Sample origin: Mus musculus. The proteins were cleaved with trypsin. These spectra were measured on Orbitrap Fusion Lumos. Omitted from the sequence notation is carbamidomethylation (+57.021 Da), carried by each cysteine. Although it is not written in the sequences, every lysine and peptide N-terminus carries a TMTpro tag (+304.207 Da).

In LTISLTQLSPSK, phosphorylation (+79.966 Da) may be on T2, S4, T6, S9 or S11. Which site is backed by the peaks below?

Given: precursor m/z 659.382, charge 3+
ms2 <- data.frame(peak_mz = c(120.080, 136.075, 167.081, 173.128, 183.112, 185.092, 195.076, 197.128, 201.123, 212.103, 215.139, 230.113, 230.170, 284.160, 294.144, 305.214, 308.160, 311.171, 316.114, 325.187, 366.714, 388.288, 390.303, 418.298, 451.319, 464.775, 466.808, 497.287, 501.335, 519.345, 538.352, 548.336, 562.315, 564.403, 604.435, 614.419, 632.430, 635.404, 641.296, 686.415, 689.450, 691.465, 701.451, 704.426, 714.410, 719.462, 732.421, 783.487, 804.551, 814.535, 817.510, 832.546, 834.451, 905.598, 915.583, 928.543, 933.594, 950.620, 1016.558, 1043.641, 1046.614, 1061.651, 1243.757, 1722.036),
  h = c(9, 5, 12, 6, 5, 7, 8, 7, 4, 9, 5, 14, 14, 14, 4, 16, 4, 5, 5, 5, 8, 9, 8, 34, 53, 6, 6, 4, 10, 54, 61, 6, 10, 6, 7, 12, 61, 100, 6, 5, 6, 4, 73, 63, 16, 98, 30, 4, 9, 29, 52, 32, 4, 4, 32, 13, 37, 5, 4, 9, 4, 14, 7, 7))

Result: site S9, LTISLTQLS(+79.97)PSK. S9 fits y2 at 538.352 and y3 at 635.404; the alternative, S11, fails to. The observation of b6 at 933.594 and b7 at 1061.651 is consistent with S9 and inconsistent with T6. Ion(s) b4 at 719.462, b5 at 832.546 and b6 at 933.594: match for S9, no match for S4.

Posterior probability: 99%
Fragment assignments: 167.08 [internal PS-H2O], 173.13 [internal IS-CO], 183.11 [internal IS-H2O], 185.09 [internal PS], 197.13 [internal TI-H2O], 201.12 [internal IS], 212.10 [internal TQ-H2O], 215.14 [internal TI], 230.11 [internal TQ], 305.21 [cleaved tag], 390.30 [a1], 418.30 [b1], 451.32 [y1], 501.34 [b2-H2O], 519.35 [b2], 538.35 [y2], 604.44 [a3], 614.42 [b3-H2O], 632.43 [b3], 635.40 [y3], 691.47 [a4], 701.45 [b4-H2O], 704.43 [y4-H3PO4], 719.46 [b4], 804.55 [a5], 814.54 [b5-H2O], 817.51 [y5-H3PO4], 832.55 [b5], 905.60 [a6], 915.58 [b6-H2O], 933.59 [b6], 1043.64 [b7-H2O], 1046.61 [y7-H3PO4], 1061.65 [b7], 1243.76 [b9-H3PO4]